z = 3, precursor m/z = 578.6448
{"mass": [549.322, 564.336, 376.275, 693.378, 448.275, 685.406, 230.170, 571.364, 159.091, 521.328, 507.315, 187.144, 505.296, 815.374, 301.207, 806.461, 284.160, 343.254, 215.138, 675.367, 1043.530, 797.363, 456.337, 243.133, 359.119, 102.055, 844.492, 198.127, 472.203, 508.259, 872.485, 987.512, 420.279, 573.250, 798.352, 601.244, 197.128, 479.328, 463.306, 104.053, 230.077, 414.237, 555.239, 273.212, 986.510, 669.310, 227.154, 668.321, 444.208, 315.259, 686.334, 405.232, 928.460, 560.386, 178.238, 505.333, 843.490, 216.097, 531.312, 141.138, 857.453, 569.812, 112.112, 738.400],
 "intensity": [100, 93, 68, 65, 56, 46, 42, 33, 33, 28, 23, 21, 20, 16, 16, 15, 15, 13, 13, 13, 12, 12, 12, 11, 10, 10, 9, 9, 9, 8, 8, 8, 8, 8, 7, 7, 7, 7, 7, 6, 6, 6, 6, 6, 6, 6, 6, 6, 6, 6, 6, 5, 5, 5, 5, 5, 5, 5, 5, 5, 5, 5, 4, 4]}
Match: TLNDELEIIEGMK[TMT6plex]
Posterior probability: 99%
Close rivals: nothing close
Molecular formula: C72[13C]4H129N16[15N]O26S | Error: +0.3 ppm | Intensity explained: 46% | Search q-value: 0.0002 | From protein: 60 kDa heat shock protein, mitochondrial (A0ABI7YC12) | Species: Felis catus | Measured neutral mass: 1732.913 Da | Order not shown by the fragments: T1-L2, N3-D4
Explained peaks:
* 102.055 = Imm-E
* 104.053 = Imm-M
* 187.144 = a2
* 197.128 = b2-H2O
* 215.138 = b2
* 230.170 = whole tag
* 359.119 = internal NDE
* 376.275 = y1
* 444.208 = b4
* 472.203 = internal LNDE
* 507.315 = y2
* 555.239 = b5-H2O
* 564.336 = y3
* 573.250 = b5
* 668.321 = b6-H2O
* 669.310 = b6-NH3
* 675.367 = y4-H2O
* 686.334 = b6
* 693.378 = y4
* 797.363 = b7-H2O
* 798.352 = b7-NH3
* 806.461 = y5
* 815.374 = b7
* 928.460 = b8

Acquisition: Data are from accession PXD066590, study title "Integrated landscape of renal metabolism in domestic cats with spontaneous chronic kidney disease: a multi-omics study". Sample source (organism): Felis catus. Sample details: material: kidney cortex. Protein digestion was performed with trypsin. Instrument: Orbitrap Fusion Lumos.